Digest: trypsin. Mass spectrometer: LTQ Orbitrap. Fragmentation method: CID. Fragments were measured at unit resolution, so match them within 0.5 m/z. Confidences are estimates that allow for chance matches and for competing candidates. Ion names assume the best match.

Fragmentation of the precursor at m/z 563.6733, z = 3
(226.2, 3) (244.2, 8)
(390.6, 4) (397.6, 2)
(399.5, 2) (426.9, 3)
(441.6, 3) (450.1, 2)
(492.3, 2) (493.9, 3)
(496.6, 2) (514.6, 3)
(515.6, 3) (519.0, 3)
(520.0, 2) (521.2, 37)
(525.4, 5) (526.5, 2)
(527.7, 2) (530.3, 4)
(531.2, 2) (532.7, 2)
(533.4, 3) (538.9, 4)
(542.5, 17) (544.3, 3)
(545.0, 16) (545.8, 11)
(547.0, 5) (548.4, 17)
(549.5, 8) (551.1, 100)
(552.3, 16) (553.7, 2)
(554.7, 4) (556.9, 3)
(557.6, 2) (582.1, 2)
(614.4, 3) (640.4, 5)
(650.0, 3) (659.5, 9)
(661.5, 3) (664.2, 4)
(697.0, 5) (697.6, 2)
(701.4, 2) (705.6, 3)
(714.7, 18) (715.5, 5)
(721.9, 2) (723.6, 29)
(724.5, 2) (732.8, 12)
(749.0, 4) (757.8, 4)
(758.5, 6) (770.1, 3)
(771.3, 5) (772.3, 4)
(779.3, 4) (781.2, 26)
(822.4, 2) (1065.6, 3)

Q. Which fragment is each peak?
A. 244.2 y2 +PK | 640.4 y6 | 1065.6 y10 | 533.4 y10²⁺ | 661.5 y12²⁺ +KK | 697.0 y13²⁺ +A | 732.8 y14²⁺ +A | 781.2 y15²⁺ +P | 521.2 y15³⁺ | 714.7 b14-H2O²⁺ | 723.6 b14²⁺ or y14-H2O²⁺

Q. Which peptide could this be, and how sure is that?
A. KPAAKKPAEKAPVEPK (0.99)